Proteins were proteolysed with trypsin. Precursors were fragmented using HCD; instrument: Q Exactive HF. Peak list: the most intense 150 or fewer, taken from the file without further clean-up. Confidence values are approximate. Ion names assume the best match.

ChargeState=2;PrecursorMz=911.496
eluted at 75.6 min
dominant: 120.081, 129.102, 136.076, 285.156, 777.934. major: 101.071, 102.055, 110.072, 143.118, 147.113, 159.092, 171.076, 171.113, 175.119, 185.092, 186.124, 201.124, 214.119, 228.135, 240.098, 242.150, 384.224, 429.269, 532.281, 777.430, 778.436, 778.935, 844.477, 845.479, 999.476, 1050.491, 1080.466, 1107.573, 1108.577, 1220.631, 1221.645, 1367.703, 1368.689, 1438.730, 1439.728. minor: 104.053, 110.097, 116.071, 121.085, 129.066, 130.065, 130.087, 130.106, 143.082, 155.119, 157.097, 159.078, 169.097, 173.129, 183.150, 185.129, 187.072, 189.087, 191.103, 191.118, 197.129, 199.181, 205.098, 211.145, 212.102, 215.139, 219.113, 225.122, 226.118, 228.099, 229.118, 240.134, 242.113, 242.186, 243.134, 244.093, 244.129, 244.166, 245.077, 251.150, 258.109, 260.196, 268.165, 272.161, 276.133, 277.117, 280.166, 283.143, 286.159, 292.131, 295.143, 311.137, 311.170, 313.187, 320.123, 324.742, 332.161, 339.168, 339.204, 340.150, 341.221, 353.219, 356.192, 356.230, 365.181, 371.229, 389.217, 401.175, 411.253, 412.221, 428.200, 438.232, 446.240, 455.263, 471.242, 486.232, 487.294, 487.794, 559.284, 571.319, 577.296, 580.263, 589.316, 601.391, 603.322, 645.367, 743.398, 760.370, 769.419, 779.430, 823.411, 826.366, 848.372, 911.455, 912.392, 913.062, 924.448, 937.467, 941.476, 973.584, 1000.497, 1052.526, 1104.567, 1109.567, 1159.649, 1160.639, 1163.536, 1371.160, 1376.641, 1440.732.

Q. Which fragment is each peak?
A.
| m/z | ion |
|---|---|
| 147.113 | y1 +K |
| 260.196 | y2 +L |
| 589.316 | y5 +DDV |
| 823.411 | y7 +SF |
| 937.467 | y8 +N |
| 1107.573 | y10 +GL |
| 1220.631 | y11 +I |
| 1367.703 | y12 +F |
| 1438.730 | y13 +A |
| 769.419 | y14++ +V |
| 171.113 | b2 +AV |
| 285.156 | b3 +N |
| 384.224 | b4 +V |
| 455.263 | b5 +A |
| 129.102 | y1-H2O |
| 130.087 | y1-NH3 |
| 242.186 | y2-H2O |
| 571.319 | y5-H2O |
| 438.232 | b5-NH3 |
| 143.118 | a2 |
| 356.230 | a4 |
| 313.187 | int(VNV) |
| 389.217 | int(AFIG) |
| 120.081 | F immonium |
| 121.085 | F immonium M+1 |
| 130.106 | y1-H2O M+1 |
| 286.159 | b3 M+1 |
| 1108.577 | y10 M+1 |
| 1221.645 | y11 M+1 |
| 1439.728 | y13 M+1 |
| 1440.732 | y13 M+2 |

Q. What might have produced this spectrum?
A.
#1 AVNVAFIGLNSFDDVLK: 99%

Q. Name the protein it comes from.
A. D-2-hydroxyglutarate dehydrogenase, mitochondrial (CG3835, A0A0F6QCQ6), residues 292 to 308 (not unique: other genes encoding it, 1).

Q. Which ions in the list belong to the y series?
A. y1, y2, y5, y7, y8, y10, y11, y12, y13 and y14.

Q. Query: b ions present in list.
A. b2, b3, b4 and b5.